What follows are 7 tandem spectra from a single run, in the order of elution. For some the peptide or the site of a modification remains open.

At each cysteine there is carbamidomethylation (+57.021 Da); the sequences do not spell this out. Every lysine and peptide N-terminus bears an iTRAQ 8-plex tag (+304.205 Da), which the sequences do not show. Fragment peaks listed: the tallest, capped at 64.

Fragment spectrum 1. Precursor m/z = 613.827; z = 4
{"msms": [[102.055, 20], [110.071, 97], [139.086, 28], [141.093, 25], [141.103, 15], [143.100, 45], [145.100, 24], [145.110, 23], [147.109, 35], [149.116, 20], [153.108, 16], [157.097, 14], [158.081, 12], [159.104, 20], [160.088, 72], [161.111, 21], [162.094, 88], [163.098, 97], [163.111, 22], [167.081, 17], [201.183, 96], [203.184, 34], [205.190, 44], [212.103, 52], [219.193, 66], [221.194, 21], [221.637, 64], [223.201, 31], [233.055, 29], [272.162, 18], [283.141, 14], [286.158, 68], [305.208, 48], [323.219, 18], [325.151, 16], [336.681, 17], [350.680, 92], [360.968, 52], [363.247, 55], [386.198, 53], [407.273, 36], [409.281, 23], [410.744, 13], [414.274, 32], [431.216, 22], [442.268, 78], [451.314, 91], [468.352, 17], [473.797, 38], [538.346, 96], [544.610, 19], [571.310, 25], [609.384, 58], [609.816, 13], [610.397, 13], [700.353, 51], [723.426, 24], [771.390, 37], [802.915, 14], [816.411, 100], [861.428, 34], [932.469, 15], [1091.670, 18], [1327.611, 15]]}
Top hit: HEEAPGHRPTTNPNASK selected as M+1
Conf.: almost certain
Modifications: only the fixed ones | Order not shown by the fragments: P5-R8, P9-N12
Peak assignments: 816.411 [b12(2+)], 110.071 [H immonium], 538.346 [y2], 350.680 [b3(2+)], 451.314 [y1], 442.268 [b1], 286.158 [b2(2+)], 221.637 [b1(2+)], 609.384 [y3], 386.198 [b4(2+)], 212.103 [int NP], 700.353 [b3], 305.208 [tag ion], 771.390 [b4], 414.274 [a1], 571.310 [b2], 723.426 [y4], 102.055 [E immonium], 544.610 [b12(3+)], 932.469 [y15-NH3(2+)], 283.141 [int PNA], 609.816 [b8(2+)], 410.744 [y5(2+)]

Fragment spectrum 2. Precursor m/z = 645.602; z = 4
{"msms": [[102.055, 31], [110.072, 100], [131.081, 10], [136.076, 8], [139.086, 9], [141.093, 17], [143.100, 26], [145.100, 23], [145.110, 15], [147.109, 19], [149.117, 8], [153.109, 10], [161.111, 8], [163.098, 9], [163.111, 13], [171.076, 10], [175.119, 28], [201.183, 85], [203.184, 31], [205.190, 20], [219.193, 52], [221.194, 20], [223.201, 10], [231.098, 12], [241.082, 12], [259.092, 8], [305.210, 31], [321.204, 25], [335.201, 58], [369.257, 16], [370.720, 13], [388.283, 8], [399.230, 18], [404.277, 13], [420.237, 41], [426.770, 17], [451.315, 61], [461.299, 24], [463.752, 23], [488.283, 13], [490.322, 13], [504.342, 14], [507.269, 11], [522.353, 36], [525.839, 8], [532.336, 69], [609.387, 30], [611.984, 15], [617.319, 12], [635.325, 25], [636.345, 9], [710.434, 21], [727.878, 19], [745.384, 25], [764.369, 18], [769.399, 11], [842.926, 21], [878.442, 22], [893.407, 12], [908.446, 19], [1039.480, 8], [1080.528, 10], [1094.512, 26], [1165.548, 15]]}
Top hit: DSQEEEKTEALTSAK selected as M+1
Conf.: almost certain
Modifications: only the fixed ones | Order not shown by the fragments: E6-K7, T8-E9
Peak assignments: 451.315 [y1], 420.237 [b1], 522.353 [y2], 102.055 [E immonium], 305.210 [tag ion], 609.387 [y3], 635.325 [b3], 878.442 [b10(2+)], 710.434 [y4], 842.926 [b9(2+)], 727.878 [b7(2+)], 764.369 [b4], 504.342 [y2-H2O], 617.319 [b3-H2O], 893.407 [b5], 769.399 [b8-H2O(2+)], 507.269 [b2]

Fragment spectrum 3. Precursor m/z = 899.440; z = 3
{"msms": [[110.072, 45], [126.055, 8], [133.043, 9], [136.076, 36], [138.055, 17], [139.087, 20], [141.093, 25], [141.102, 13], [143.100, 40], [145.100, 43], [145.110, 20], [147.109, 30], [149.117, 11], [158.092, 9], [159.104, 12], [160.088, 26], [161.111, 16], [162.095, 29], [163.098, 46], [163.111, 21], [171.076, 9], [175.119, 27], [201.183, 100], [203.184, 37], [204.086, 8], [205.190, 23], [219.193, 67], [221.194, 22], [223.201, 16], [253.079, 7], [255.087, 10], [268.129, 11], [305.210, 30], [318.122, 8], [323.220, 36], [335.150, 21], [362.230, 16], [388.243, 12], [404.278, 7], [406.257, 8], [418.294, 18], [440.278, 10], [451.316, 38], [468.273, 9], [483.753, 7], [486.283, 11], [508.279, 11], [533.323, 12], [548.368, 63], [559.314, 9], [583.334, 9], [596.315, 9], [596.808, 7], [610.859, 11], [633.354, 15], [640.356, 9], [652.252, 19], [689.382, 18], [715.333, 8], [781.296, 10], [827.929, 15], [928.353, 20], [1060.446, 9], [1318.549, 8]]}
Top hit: CSYTEDAQCIDGTIEVPK selected as M+2
Conf.: less likely
Not ruled out: CSYTEDAQ(+0.98)CIDGTIEVPK selected as M+1 (less likely)
Peak assignments, assuming the first: 548.368 [y2], 451.316 [y1], 136.076 [Y immonium], 1060.446 [b6], 133.043 [C(cam) immonium], 715.333 [b3]

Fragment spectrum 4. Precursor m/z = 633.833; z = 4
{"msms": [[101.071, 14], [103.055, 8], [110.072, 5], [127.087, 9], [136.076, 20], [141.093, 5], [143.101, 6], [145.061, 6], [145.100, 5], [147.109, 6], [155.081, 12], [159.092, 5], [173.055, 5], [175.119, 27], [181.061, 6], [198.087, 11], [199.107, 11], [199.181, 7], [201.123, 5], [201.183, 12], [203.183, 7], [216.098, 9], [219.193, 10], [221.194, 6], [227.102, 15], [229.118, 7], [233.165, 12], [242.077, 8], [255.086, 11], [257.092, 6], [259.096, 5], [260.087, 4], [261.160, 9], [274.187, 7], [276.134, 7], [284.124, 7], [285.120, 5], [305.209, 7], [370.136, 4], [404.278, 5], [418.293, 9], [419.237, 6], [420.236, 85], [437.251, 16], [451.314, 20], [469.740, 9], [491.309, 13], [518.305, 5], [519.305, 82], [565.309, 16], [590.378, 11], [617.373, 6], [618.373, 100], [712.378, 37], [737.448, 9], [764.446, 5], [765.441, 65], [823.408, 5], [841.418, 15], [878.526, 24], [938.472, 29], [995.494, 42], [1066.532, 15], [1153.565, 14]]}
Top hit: DVVFLIDGSQSAGPEFQYVR selected as M+1
Conf.: almost certain
Modifications: only the fixed ones | Order not shown by the fragments: I6-Q10
Peak assignments: 618.373 [b3], 420.236 [b1], 519.305 [b2], 765.441 [b4], 995.494 [y8], 712.378 [y5], 938.472 [y7], 175.119 [y1], 878.526 [b5], 136.076 [Y immonium], 437.251 [y3], 565.309 [y4], 227.102 [int PE], 841.418 [y6], 1066.532 [y9], 101.071 [Q immonium], 1153.565 [y10], 491.309 [a2], 155.081 [int GP], 233.165 [int FL-CO], 198.087 [int SQ-H2O], 590.378 [a3], 199.107 [int PE-CO], 469.740 [y7(2+)], 261.160 [int FL], 127.087 [int GP-CO], 216.098 [int SQ], 737.448 [a4], 242.077 [int DGS-H2O], 284.124 [int GPE], 229.118 [int ID], 276.134 [int FQ], 274.187 [y2], 419.237 [y3-H2O], 145.061 [int GS], 173.055 [int DG], 823.408 [y6-H2O], 201.123 [int ID-CO], 260.087 [int DGS]

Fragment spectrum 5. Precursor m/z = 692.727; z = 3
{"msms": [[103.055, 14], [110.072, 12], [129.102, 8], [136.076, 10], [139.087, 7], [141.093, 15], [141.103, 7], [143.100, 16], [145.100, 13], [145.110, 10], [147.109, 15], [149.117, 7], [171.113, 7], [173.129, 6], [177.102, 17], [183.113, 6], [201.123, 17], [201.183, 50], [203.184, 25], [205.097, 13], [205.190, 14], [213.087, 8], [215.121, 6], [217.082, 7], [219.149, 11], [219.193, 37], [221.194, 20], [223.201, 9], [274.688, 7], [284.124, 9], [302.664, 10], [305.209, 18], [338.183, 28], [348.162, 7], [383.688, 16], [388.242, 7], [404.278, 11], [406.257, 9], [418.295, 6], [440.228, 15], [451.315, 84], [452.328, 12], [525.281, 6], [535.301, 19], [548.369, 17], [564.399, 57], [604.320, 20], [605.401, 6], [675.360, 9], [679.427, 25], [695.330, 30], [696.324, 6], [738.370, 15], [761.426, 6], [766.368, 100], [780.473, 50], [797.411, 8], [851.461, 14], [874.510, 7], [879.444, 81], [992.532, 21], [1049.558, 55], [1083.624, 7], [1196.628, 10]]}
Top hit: TECALLGFVTDLK selected as M+1
Conf.: almost certain
Modifications: only the fixed ones | Order not shown by the fragments: none
Peak assignments: 766.368 [b4], 451.315 [y1], 879.444 [b5], 564.399 [y2], 1049.558 [b7], 780.473 [y4], 695.330 [b3], 679.427 [y3], 992.532 [b6], 535.301 [b2], 305.209 [tag ion], 177.102 [int GF-CO], 201.123 [int VT], 738.370 [a4], 851.461 [a5], 205.097 [int GF], 1196.628 [b8], 406.257 [b1], 217.082 [int TD], 1083.624 [y7], 171.113 [int LG], 183.113 [int VT-H2O], 173.129 [int VT-CO]

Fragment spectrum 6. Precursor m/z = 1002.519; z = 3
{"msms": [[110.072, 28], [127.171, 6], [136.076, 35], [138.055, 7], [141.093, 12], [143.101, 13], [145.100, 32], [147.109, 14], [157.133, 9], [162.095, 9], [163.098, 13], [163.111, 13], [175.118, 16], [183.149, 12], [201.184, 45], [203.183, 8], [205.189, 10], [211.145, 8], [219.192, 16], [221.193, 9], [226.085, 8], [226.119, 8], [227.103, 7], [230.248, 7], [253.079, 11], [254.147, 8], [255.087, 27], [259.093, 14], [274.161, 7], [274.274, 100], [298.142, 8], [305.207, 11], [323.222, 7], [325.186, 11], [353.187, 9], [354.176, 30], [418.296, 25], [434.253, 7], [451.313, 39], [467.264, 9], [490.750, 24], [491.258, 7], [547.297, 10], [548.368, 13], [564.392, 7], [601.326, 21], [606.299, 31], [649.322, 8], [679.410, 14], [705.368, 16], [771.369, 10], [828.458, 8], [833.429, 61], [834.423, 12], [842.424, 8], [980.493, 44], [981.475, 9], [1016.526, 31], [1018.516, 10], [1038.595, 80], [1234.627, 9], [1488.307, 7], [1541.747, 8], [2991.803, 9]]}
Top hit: DADVQFLASVLPPDTDPAFFEHLR selected as M+1
Conf.: highly likely
Modifications: only the fixed ones | Order not shown by the fragments: D1-D3, L7-L11, P12-D16, P17-L23
Peak assignments: 833.429 [b5], 980.493 [b6], 1016.526 [y8], 606.299 [b3], 110.072 [H immonium], 175.118 [y1], 705.368 [b4], 771.369 [y13(2+)], 1234.627 [b9-NH3], 1541.747 [y13]

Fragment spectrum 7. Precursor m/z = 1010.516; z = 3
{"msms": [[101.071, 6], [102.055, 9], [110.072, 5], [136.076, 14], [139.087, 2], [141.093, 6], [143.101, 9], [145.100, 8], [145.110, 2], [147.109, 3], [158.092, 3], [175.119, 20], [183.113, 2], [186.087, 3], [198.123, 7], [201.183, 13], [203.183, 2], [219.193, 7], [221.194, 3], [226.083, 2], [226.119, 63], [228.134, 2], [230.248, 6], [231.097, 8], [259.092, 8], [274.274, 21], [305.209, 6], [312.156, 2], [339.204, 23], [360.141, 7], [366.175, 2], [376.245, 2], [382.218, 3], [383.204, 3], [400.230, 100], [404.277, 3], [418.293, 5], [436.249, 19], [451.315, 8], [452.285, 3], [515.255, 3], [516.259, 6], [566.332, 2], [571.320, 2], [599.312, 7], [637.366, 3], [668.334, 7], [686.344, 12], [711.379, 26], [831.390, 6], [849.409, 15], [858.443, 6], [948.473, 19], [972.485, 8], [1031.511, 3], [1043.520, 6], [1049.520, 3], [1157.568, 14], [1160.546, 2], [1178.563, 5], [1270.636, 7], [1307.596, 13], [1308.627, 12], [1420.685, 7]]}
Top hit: MYSYVTEELPQLINANFPVDPQR selected as M+1
Conf.: almost certain
Modifications: only the fixed ones | Order not shown by the fragments: P10-L12, P18-V19, P21-Q22
Peak assignments: 400.230 [y3], 226.119 [int PQ], 711.379 [y6], 175.119 [y1], 948.473 [b5], 436.249 [b1], 849.409 [b4], 136.076 [Y immonium], 1157.568 [y10], 1307.596 [b8], 686.344 [b3], 102.055 [E immonium], 259.092 [int EE], 231.097 [int TE], 972.485 [y8], 1270.636 [y11], 1420.685 [b9], 198.123 [int PQ-CO], 599.312 [b2], 360.141 [int TEE], 668.334 [b3-H2O], 858.443 [y7], 516.259 [y4 M+1], 305.209 [tag ion], 1043.520 [y9], 831.390 [b4-H2O], 101.071 [Q immonium], 1178.563 [b7], 382.218 [y3-H2O], 1031.511 [b6-H2O], 383.204 [y3-NH3], 515.255 [y4], 158.092 [y1-NH3], 186.087 [int NA], 1049.520 [b6], 452.285 [int LPQL], 637.366 [int PQLINA], 571.320 [a2], 228.134 [int IN], 1160.546 [b7-H2O], 312.156 [int PVD]

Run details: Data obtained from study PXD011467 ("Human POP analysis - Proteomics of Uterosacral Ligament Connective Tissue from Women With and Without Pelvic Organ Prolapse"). Sample source (organism): Homo sapiens. Experimental condition: material: uterosacral ligament connective tissue. Cleaved with trypsin. Spectrometer: Q Exactive.